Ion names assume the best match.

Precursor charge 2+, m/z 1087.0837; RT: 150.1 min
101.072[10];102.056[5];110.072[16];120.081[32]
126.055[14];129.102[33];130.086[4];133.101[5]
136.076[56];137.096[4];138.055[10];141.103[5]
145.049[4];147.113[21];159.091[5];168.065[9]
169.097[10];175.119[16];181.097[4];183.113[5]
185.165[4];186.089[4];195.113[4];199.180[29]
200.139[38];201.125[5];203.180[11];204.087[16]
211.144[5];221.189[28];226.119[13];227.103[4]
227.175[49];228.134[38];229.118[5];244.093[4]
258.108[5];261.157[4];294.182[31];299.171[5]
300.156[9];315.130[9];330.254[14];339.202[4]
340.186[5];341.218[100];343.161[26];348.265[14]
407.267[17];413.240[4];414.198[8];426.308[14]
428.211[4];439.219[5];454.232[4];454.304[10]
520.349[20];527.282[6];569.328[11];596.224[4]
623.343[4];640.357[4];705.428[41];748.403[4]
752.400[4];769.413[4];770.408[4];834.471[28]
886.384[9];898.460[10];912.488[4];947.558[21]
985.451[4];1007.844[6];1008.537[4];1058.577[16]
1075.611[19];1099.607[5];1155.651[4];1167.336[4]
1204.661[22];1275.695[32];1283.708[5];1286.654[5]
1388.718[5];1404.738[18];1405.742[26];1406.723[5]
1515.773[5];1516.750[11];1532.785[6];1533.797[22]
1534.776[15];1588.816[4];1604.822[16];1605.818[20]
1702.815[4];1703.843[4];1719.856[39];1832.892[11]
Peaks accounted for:
* 147.113 = y1
* 294.182 = y2
* 407.267 = y3
* 520.349 = y4
* 705.428 = y6
* 834.471 = y7
* 947.558 = y8
* 1075.611 = y9
* 1204.661 = y10
* 1275.695 = y11
* 1404.738 = y12
* 1532.785 = y13
* 227.175 = b2
* 341.218 = b3
* 454.304 = b4
* 569.328 = b5
* 129.102 = y1-H2O
* 130.086 = y1-NH3
* 1058.577 = y9-NH3
* 1515.773 = y13-NH3
* 623.343 = b6-NH3
* 199.180 = a2
* 426.308 = a4
* 186.089 = internal GQ
* 200.139 = internal LN-CO
* 201.125 = internal ID-CO
* 228.134 = internal LN
* 229.118 = internal ID
* 258.108 = internal QE
* 299.171 = internal GQL
* 300.156 = internal IDA
* 315.130 = internal DAQ
* 343.161 = internal NID
* 414.198 = internal NIDA
* 428.211 = internal IDAQ
* 101.072 = Imm-Q
* 102.056 = Imm-E
* 120.081 = Imm-F
* 1405.742 = y12 isotope
* 1533.797 = y13 isotope
Likeliest peptide: LLNIDAQEAEQLEGQLLFK with an M+1 precursor (good, 90%)
Mods: none | Molecular formula: C97H158N24O32 | Calculated monoisotopic mass: 2171.1474 Da | Share of listed intensity explained: 60% | Cleavages seen: 16 of 18

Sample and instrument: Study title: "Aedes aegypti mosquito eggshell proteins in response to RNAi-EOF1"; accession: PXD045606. In terms of species, the sample is from Aedes aegypti aegypti. Aedes aegypti females were injected with dsRNA against eggshell organizing factor 1 (EOF1) or a firefly luciferase control, then blood fed. Eggshells from mature follicles were isolated and their proteins compared by proteomics to find proteins changed by EOF1 knockdown. Sample details: material: eggshell from mature ovarian follicles; extract: 6 M guanidine hydrochloride extraction, gel band; time: 4 days after blood meal. Peptides were generated by digestion with trypsin. Measurements were performed with Q Exactive Plus as the instrument.